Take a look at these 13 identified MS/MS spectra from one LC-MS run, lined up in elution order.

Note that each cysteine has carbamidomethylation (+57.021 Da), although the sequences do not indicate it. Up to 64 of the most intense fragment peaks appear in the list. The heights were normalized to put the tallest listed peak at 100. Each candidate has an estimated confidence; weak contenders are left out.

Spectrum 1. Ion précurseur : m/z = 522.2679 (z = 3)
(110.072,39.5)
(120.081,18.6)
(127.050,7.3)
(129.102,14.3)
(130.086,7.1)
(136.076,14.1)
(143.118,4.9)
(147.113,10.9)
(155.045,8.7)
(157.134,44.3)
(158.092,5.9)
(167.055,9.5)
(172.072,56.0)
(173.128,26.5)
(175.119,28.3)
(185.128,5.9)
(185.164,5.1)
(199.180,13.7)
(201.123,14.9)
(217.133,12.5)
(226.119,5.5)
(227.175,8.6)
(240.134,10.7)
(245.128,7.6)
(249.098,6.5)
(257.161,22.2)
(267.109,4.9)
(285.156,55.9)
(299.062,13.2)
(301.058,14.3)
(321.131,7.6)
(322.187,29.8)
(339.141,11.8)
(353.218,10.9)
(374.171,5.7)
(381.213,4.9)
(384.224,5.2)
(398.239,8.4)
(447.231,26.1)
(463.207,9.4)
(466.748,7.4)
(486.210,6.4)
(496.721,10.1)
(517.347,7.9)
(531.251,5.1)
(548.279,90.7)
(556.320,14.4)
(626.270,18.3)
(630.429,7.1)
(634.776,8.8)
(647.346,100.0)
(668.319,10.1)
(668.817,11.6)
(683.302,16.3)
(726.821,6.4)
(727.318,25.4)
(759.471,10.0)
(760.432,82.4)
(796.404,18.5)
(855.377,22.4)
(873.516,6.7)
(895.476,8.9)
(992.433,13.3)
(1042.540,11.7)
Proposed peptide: AISNHFVSSTSSSLK (90%)
Calculated mass: 1563.7893 Da
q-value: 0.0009
Protein: Core histone macro-H2A (LOC127376831, A0A8C4EBR7)
Location: 329-343
Order taken from the database: A1-I2, S3-H5, S8-L14
Fragment ions:
y1	147.113
y8	796.404
y9	895.476
y10	1042.540
b2	185.128
y1-H2O	129.102
y1-NH3	130.086
a2	157.134
immonium H	110.072
immonium F	120.081
Probable co-eluting peptide: GNILVTGTNR, 2+, precursor 522.79. Ions: b2 172.072, y1 175.119, b3 285.156, b4 398.239, y4 447.231, y5 548.279, y6 647.346, y7 760.432, y8 873.516

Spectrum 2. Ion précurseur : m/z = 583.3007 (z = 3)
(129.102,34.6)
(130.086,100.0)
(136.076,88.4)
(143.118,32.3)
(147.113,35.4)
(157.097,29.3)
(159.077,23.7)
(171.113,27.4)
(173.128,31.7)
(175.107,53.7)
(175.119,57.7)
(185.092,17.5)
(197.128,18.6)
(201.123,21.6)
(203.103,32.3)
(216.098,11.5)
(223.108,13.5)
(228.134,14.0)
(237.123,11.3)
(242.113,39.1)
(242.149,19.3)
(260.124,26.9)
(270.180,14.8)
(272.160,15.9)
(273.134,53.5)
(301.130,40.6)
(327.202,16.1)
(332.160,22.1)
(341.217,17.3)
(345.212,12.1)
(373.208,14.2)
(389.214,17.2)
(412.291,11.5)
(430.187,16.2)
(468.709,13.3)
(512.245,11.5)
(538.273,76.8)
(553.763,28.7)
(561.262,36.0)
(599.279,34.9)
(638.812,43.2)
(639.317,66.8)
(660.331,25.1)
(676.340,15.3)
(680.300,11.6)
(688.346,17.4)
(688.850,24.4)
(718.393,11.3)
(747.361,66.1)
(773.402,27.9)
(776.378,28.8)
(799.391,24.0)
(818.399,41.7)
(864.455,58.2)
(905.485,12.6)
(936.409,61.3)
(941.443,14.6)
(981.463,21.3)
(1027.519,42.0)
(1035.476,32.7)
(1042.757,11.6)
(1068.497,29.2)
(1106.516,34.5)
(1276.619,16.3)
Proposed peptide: TTGLVGLAVCHTPHER (99%)
Calculated mass: 1746.8835 Da
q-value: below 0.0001
Protein: NADH dehydrogenase [ubiquinone] 1 alpha subcomplex subunit 5 (A0A8C4GMK3)
Location: 51-66
Order taken from the database: G6-L7, P13-E15
Fragment ions:
y1	175.119
y4	538.273
y5	639.317
y6	776.378
y7	936.409
y7++	468.709
y8	1035.476
y9	1106.516
y9++	553.763
y11	1276.619
y11++	638.812
y12++	688.346
y14++	773.402
b2	203.103
b3	260.124
b4	373.208
b2-H2O	185.092
b3-H2O	242.113
a2	175.107
a4	345.212
int. GLA	242.149
int. GLV	270.180
int. TGL	272.160
int. GLVG	327.202
int. VGLA	341.217
y12++ 13C	688.850

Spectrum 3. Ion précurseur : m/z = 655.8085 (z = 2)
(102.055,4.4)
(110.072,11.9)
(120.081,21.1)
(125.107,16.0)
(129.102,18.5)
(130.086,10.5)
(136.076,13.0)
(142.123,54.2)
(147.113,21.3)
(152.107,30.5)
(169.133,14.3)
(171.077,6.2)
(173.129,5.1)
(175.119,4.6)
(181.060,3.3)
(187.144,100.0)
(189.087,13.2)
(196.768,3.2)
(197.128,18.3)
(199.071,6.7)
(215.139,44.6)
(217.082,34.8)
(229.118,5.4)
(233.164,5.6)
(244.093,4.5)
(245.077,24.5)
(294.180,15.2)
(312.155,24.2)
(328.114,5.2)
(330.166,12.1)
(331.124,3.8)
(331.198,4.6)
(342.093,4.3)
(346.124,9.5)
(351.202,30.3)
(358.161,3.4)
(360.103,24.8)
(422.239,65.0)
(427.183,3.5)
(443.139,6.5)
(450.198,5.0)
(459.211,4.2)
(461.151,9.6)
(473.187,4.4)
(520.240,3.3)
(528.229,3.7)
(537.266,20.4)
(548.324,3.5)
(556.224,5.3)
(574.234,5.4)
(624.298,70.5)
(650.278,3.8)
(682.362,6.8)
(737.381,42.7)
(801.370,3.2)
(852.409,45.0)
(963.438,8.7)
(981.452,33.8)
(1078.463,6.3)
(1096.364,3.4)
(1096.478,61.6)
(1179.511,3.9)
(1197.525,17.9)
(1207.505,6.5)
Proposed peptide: LTDEDLSDAGFK (99%)
Calculated mass: 1309.6038 Da
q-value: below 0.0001
Protein: Dimethylglycine dehydrogenase, mitochondrial (dmgdh, A0A8C4DC00)
Location: 649-660
Order taken from the database: none
Fragment ions:
y1	147.113
y2	294.180
y3	351.202
y4	422.239
y5	537.266
y6	624.298
y7	737.381
y8	852.409
y9	981.452
y10	1096.478
y11	1197.525
b2	215.139
b3	330.166
b4	459.211
b5	574.234
y1-H2O	129.102
y1-NH3	130.086
y5-NH3	520.240
y9-H2O	963.438
y10-H2O	1078.463
y11-H2O	1179.511
b2-H2O	197.128
b3-H2O	312.155
b5-H2O	556.224
a2	187.144
int. TD-CO	189.087
int. TD-H2O	199.071
int. TD	217.082
int. DL	229.118
int. DAG	244.093
int. DE	245.077
int. TDE-H2O	328.114
int. SDAG	331.124
int. DED-H2O	342.093
int. TDE	346.124
int. EDL	358.161
int. DED	360.103
int. TDED	461.151
int. DEDL	473.187
immonium E	102.055
immonium F	120.081

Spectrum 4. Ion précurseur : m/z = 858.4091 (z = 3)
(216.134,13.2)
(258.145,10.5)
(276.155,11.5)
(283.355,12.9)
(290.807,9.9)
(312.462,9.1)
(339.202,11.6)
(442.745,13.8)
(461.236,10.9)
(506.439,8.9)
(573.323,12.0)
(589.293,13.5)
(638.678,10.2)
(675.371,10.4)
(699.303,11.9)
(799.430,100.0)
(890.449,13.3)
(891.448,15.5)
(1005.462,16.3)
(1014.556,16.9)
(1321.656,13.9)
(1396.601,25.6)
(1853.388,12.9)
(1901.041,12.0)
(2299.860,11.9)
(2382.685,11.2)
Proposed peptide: EDFKDRVDEFDYSKPLQGQEK (90%)
Calculated mass: 2572.2082 Da
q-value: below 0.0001
Order taken from the database: E1-D8, E9-D11, S13-K14, P15-L16, G18-Q19, E20-K21
Fragment ions:
y2	276.155
y4	461.236
y5	589.293
y7	799.430
y9	1014.556
b8	1005.462
b11	1396.601
y2-H2O	258.145
int. SK	216.134
int. PLQ	339.202

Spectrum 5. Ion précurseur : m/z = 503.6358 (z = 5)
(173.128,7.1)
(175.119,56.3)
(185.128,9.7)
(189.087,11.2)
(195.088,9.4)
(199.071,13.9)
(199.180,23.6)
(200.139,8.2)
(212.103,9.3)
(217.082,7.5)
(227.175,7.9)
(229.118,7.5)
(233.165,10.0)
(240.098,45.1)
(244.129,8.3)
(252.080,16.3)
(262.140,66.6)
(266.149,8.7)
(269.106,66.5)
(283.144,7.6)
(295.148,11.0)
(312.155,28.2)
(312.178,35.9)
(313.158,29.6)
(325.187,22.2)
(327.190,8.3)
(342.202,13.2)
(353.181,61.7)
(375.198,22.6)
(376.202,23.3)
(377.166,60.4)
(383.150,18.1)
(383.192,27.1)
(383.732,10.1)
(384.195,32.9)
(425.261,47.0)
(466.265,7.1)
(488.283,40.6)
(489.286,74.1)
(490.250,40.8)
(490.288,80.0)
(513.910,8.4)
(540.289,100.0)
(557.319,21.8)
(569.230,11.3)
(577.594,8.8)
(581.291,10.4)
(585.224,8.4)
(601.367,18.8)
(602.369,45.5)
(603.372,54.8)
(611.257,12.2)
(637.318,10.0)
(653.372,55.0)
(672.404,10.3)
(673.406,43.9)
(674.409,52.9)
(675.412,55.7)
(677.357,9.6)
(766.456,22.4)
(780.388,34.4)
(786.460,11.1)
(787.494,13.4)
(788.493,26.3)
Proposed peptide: MHNIDNPDKHDHIYFFLDDK (90%)
Calculated mass: 2513.1434 Da
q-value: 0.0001
Order taken from the database: M1-H2, I4-D5, N6-Y14, D19-K20
Fragment ions:
y2	262.140
y3	377.166
y3++	189.087
y4	490.250
y5	637.318
b2	269.106
b3	383.150
b5	611.257
b14+++	577.594
y2-H2O	244.129
y12-H2O++	780.388

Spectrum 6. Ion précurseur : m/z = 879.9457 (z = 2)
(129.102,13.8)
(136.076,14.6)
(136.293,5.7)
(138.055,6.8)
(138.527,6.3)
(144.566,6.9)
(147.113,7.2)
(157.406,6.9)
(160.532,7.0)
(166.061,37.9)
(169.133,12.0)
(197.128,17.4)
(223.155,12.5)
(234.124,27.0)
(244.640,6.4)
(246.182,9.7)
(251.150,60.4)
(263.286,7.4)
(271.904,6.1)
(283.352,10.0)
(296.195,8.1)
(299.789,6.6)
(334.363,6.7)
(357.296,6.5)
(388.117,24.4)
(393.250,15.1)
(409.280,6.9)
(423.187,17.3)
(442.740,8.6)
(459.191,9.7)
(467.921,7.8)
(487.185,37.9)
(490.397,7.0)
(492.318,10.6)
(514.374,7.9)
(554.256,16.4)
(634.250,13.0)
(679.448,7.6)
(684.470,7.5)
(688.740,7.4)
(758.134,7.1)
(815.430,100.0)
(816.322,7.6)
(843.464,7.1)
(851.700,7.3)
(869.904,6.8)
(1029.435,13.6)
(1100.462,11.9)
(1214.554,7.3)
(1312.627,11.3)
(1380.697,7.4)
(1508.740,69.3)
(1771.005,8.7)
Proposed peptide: IHPVVLASICDSYER (90%)
Calculated mass: 1757.8771 Da
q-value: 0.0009
Protein: Eukaryotic translation initiation factor 3 subunit F (EIF3F, A0A8C4EMY2)
Location: 103-117
Order taken from the database: I1-H2, P3-V4, V5-L6, S8-D11, S12-R15
Fragment ions:
y4	554.256
y8	1029.435
y9	1100.462
y11	1312.627
y13	1508.740
b2	251.150
a2	223.155
int. PVV	296.195
int. PVVL	409.280
immonium Y	136.076

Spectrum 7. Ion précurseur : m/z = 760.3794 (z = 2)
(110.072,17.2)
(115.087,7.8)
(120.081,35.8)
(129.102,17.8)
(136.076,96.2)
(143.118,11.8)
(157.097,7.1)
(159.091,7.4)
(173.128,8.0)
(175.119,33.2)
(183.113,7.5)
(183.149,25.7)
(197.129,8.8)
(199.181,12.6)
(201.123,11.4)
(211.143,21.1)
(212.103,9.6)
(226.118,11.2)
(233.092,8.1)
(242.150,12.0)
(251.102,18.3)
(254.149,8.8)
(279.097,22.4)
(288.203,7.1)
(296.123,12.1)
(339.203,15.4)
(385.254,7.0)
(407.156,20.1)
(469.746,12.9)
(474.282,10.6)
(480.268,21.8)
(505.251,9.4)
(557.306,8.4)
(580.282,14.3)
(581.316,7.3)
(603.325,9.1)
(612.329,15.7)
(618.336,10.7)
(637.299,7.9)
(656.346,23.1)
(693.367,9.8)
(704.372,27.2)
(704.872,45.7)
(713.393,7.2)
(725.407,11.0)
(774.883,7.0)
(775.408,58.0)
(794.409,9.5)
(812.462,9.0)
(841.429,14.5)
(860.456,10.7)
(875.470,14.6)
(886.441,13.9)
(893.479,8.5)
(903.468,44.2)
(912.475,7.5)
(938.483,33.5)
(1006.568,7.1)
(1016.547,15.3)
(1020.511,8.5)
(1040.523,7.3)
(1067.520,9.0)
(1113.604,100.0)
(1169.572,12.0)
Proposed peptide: YDQPLQATEWLR (99%)
Calculated mass: 1518.7467 Da
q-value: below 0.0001
Protein: Small ribosomal subunit protein mS29 (dap3, A0A8P4GBG2)
Location: 193-204
Order taken from the database: Y1-D2
Fragment ions:
y1	175.119
y2	288.203
y3	474.282
y4	603.325
y5	704.372
y6	775.408
y7	903.468
y8	1016.547
y9	1113.604
y9++	557.306
b2	279.097
b3	407.156
y7-NH3	886.441
y10-H2O++	612.329
a2	251.102
int. PL-CO	183.149
int. PL	211.143
int. QP	226.118
int. LQ	242.150
int. QPL	339.203
immonium Y	136.076
immonium W	159.091

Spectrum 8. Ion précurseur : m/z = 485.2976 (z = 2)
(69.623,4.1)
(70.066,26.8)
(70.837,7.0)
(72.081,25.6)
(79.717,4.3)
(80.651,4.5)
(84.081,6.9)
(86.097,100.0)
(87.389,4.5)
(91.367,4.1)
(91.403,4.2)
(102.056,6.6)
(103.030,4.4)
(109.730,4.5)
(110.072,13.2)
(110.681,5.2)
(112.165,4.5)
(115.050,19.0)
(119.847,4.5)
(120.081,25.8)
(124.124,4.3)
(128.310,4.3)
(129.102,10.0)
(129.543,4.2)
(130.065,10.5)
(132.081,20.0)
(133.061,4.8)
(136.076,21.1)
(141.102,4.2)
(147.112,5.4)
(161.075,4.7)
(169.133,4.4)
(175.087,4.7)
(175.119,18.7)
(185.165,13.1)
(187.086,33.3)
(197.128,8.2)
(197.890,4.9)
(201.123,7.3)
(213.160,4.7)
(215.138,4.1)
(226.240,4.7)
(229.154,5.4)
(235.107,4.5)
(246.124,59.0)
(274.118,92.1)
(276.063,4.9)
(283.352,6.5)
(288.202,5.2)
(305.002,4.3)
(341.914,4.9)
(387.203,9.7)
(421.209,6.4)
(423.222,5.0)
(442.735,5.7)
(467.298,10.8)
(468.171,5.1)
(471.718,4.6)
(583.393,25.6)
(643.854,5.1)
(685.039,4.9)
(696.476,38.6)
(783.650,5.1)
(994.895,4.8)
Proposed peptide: SWLVPVIR (95%)
Calculated mass: 968.5807 Da
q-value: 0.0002
Protein: Ribosomal RNA processing 12 homolog (rrp12, A0A8C4E5T7)
Location: 569-576
Order taken from the database: S1-W2, V4-V6
Fragment ions:
y1	175.119
y2	288.202
y5	583.393
y6	696.476
b2	274.118
b3	387.203
y4-NH3	467.298
a2	246.124
int. VP-CO	169.133
int. LV-CO	185.165
int. VP	197.128
int. LV	213.160
immonium P	70.066
immonium V	72.081
immonium L/I	86.097

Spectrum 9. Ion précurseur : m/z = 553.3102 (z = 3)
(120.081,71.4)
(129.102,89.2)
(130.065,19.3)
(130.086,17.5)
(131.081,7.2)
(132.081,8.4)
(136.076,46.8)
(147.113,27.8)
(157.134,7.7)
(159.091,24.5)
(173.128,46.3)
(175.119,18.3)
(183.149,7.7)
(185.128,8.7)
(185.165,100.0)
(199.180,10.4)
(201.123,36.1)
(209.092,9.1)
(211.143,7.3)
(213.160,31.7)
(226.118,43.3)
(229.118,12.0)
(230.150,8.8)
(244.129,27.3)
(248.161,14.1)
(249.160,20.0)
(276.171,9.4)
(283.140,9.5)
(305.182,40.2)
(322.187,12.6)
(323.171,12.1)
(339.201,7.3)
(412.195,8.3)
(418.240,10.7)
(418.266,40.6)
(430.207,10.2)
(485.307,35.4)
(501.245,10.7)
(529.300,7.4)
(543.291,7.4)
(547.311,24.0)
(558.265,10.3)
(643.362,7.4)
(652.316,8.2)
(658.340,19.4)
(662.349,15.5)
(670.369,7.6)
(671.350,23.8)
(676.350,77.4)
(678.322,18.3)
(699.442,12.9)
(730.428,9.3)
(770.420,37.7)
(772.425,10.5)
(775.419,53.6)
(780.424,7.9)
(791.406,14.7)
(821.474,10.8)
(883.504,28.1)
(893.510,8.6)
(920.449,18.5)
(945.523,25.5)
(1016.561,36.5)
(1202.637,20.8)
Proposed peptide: VIDKWAGLVEELGTK (99%)
Calculated mass: 1656.9087 Da
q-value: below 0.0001
Protein: Galactose-1-phosphate uridylyltransferase (galt, A0A8P4GG93)
Location: 134-148
Order taken from the database: V1-I2, D3-K4
Fragment ions:
y1	147.113
y2	248.161
y3	305.182
y4	418.266
y5	547.311
y6	676.350
y7	775.419
y9	945.523
y10	1016.561
y11	1202.637
b2	213.160
b7	770.420
b8	883.504
y1-H2O	129.102
y1-NH3	130.086
y2-H2O	230.150
y4-NH3++	201.123
y5-H2O	529.300
y6-H2O	658.340
a2	185.165
int. ID	229.118
int. DK	244.129
int. DKW	430.207
int. DKWA	501.245
int. IDKW	543.291
immonium W	159.091

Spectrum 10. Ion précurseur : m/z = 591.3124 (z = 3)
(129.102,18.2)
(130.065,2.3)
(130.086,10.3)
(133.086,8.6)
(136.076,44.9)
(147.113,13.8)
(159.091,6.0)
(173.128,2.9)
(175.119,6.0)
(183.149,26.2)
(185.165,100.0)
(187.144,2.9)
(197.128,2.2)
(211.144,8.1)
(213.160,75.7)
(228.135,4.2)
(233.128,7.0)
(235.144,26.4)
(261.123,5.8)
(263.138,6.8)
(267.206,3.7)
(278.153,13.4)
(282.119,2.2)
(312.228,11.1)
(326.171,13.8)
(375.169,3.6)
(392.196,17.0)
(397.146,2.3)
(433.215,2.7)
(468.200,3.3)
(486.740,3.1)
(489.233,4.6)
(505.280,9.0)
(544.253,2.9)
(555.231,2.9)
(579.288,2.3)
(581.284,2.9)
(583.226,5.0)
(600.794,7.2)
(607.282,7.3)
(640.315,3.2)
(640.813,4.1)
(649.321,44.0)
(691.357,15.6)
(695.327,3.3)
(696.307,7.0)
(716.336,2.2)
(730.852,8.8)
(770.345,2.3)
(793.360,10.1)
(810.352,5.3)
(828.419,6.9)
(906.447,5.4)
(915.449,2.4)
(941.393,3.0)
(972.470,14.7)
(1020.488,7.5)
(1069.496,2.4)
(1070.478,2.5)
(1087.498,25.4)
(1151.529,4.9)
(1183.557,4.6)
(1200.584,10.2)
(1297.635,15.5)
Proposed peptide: VLVYPLDGSHWINMK (85%) or VLVYPIDGSHWINMK (10%)
Calculated mass: 1770.9127 Da
Order taken from the database: V1-L2
Fragment ions, taking the likeliest candidate:
y1	147.113
y2	278.153
y3	392.196
y4	505.280
y5	691.357
y6	828.419
y7	915.449
y8	972.470
y8++	486.740
y9	1087.498
y9++	544.253
y10	1200.584
y10++	600.794
y11	1297.635
y11++	649.321
y12++	730.852
b2	213.160
b3	312.228
y1-H2O	129.102
y1-NH3	130.086
y2-NH3	261.123
y3-NH3	375.169
y9-H2O	1069.496
y9-NH3	1070.478
y10-NH3	1183.557
y11-H2O++	640.315
y11-NH3++	640.813
a2	185.165
int. PL-CO	183.149
int. PL	211.144
int. IN	228.135
int. VY-CO	235.144
int. VY	263.138
int. GSH	282.119
int. PLD	326.171
int. DGSH	397.146
int. GSHW	468.200
int. YPLD	489.233
int. PLDGSH	607.282
immonium Y	136.076
immonium W	159.091

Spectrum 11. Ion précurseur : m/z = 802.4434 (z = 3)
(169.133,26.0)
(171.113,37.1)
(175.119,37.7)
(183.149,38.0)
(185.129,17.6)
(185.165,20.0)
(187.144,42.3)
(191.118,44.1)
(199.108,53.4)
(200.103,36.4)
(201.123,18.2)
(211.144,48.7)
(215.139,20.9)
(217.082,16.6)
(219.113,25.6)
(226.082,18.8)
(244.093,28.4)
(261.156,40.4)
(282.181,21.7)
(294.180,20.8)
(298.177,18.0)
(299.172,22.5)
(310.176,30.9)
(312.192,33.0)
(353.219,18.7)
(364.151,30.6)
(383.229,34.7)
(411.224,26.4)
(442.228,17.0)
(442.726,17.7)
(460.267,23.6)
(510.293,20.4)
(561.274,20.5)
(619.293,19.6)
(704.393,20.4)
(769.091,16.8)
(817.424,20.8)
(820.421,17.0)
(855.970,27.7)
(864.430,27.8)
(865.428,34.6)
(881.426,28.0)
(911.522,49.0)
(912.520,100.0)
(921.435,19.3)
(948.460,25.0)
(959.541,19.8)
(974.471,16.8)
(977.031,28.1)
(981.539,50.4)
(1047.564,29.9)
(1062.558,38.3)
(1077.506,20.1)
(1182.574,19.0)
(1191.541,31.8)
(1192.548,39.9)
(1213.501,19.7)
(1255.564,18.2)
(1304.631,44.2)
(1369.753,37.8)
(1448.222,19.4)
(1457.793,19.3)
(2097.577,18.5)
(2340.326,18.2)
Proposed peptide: TPLAAELGPVSPYKPFQVVTYK (90%)
Calculated mass: 2404.3042 Da
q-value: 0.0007
Protein: RNA helicase (mov10a, A0A8C4NWM2)
Location: 271-292
Order taken from the database: T1-P2, A5-S11, P12-K14, P15-V18, Y21-K22
Fragment ions:
y2	310.176
y3	411.224
y4	510.293
y8	981.539
y11	1369.753
y19++	1047.564
b2	199.108
b3	312.192
b4	383.229
b3-H2O	294.180
a2	171.113
int. PLA	282.181
int. PLAA	353.219
Probable co-eluting peptide: QAVLNEEDMLWVR, 2+, precursor 801.90. Ions: y1 175.119, b2 200.103, b3 299.172, y3 460.267, y5 704.393, y7 948.460, y8 1077.506, y9 1191.541, y10 1304.631

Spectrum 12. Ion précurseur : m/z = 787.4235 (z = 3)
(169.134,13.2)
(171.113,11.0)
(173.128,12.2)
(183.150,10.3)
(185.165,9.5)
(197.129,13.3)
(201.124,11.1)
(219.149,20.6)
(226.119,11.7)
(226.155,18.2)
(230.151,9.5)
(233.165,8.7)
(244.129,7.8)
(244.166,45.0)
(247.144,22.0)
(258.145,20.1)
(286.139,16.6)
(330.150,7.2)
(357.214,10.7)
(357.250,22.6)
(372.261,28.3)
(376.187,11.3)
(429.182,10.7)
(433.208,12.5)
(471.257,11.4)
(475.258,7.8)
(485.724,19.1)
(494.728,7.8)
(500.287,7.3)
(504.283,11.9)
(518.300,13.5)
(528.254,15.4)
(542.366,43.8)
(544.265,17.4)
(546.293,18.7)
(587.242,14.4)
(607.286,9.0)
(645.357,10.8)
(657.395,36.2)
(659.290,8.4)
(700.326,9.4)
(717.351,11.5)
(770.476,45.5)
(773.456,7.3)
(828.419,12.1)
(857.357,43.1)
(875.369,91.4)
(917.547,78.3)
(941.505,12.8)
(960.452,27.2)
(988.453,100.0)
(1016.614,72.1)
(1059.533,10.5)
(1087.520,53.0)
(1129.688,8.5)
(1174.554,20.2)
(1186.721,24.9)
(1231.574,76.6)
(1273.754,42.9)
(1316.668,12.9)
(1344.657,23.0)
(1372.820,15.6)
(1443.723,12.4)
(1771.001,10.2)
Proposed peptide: NRQEMESIVSGIVFLDGLKPK (99%)
Calculated mass: 2359.2570 Da
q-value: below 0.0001
Protein: Nicotinamide riboside kinase 1 (nmrk1, A0A8P4JXI3)
Location: 161-181
Order taken from the database: N1-E4, E6-S7, G17-L18, P20-K21
Fragment ions:
y2	244.166
y3	372.261
y5	542.366
y6	657.395
y7	770.476
y8	917.547
y9	1016.614
y11	1186.721
y12	1273.754
y13	1372.820
b4	528.254
b5	659.290
b5++	330.150
b7	875.369
b8	988.453
b8++	494.728
b9	1087.520
b9++	544.265
b10	1174.554
b11	1231.574
b12	1344.657
b13	1443.723
y2-H2O	226.155
b7-H2O	857.357
b7-H2O++	429.182
b8-H2O++	485.724
b11-H2O++	607.286
a8	960.452
a12	1316.668
int. GI	171.113
int. SI-CO	173.128
int. SI	201.124
int. VF-CO	219.149
int. VSG-H2O	226.119
int. VSG	244.129
int. VF	247.144
int. SGI	258.145
int. LDG	286.139
int. IVSG	357.214
int. FLD	376.187
int. FLDG	433.208
int. VFLD	475.258

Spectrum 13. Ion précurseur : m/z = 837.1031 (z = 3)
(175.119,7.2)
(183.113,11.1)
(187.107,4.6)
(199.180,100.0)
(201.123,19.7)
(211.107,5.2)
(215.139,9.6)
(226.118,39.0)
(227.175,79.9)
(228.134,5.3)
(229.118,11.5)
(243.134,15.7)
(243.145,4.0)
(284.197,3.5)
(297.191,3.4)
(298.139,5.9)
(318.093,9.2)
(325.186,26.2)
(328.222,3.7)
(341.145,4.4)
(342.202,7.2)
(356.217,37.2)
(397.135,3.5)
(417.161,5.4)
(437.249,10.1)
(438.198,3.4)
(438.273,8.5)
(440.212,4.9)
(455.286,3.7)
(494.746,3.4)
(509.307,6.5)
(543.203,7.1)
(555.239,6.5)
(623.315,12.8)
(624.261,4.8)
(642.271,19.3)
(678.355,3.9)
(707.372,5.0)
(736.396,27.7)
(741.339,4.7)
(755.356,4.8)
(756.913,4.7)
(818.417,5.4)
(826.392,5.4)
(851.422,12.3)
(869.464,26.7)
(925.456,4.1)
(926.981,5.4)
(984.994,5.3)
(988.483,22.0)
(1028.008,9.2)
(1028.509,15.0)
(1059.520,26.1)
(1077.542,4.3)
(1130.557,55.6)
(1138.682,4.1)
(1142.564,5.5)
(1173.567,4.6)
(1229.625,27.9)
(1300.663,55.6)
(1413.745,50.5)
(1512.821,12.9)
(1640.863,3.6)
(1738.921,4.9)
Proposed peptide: LLEVSDDPQVIAVAAHDIGEYVR (99%)
Calculated mass: 2508.2860 Da
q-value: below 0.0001
Protein: V-type proton ATPase subunit H (atp6v1h, A0A8C4I1M3)
Location: 394-416
Order taken from the database: S5-D6, G19-E20, Y21-V22
Fragment ions:
y1	175.119
y3	437.249
y5	623.315
y6	736.396
y7	851.422
y8	988.483
y8++	494.746
y9	1059.520
y10	1130.557
y11	1229.625
y12	1300.663
y13	1413.745
y13++	707.372
y14	1512.821
y14++	756.913
y15	1640.863
y16++	869.464
y17++	926.981
y19++	1028.008
y20++	1077.542
b2	227.175
b3	356.217
b4	455.286
b20-NH3++	1028.509
a2	199.180
a3	328.222
int. VS	187.107
int. EV-CO	201.123
int. EV-H2O	211.107
int. LE-CO	215.139
int. PQ	226.118
int. QV	228.134
int. EV	229.118
int. LE	243.134
int. VIA	284.197
int. SDD	318.093
int. PQV	325.186
int. DPQ	341.145
int. LEV	342.202
int. VSDD	417.161
int. PQVI	438.273
int. DPQV	440.212
int. PQVIA	509.307

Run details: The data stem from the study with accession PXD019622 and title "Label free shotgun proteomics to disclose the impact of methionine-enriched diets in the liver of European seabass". Organism of origin: Dicentrarchus labrax. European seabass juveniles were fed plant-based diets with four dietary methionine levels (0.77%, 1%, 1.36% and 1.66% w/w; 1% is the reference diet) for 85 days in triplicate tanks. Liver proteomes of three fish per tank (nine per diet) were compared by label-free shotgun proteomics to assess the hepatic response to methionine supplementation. The sample: material: liver; time: 85 days of feeding. Cleaved with trypsin. The mass spectrometer used for acquisition was Q Exactive.